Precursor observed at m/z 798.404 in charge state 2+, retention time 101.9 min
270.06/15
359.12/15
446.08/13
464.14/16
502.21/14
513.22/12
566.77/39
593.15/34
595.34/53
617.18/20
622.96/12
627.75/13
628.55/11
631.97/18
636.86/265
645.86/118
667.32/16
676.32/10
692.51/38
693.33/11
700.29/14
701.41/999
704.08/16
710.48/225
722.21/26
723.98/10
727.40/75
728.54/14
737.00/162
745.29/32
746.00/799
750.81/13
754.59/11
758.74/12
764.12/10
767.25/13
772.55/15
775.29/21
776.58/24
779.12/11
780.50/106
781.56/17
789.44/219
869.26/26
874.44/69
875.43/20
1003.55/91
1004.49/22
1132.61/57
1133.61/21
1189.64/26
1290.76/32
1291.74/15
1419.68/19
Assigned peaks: 464.14 y(5), 593.15 y(6), 722.21 y(7), 869.26 y(8), 727.40 b(5), 874.44 b(6), 1003.55 b(7), 1132.61 b(8), 1189.64 b(9), 1290.76 b(10), 1419.68 b(11), 710.48 b(5)-NH3 or b(11)++, 789.44 p-H2O++, 728.54 b(5) M+1, 875.43 b(6) M+1, 1004.49 b(7) M+1, 1133.61 b(8) M+1, 1291.74 b(10) M+1
Call: (+229.16)-AVLDVFEEGTEAS, 90%
Modified residues: a TMT 6/10/11-plex tag on the N-terminus
Elemental formula: C67[13C]4H111N14[15N]O26
Monoisotopic mass: 1594.7929 Da
Explained intensity: 25%
Protein's organism: Homo sapiens
Residues the ladder does not order: A1-V5, A12-S13

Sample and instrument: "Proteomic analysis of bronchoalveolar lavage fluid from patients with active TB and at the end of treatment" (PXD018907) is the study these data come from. Species: Homo sapiens. Experimental condition: material: bronchoalveolar lavage fluid supernatant; mixed groups: active TB pretreatment and end of treatment in one TMT set; extract: albumin and IgG depleted, C18 StageTip fractionated peptides; fraction: fraction 2. The sample was digested using trypsin. Instrument: Orbitrap Fusion Lumos; fragmentation: CID. MS2 resolution: low (0.5 m/z tolerance).